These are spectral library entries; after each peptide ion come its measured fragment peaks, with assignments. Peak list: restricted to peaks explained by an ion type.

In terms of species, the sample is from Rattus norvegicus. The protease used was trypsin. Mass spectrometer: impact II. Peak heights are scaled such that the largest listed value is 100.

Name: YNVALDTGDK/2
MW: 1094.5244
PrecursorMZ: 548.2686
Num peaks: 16
245.114 11 y2-NH3+
250.117 39 a2+
261.086 34 b2-NH3+
262.140 9 y2+
278.115 72 b2+
319.157 29 y3+
389.127 10 internal DTGD
420.207 76 y4+
517.222 7 y5-H2O+
535.233 98 y5+
630.304 14 y6-H2O+
648.317 36 y6+
719.356 100 y7+
818.431 41 y8+
915.443 11 y9-NH3+
932.474 22 y9+
P(correct): 0.99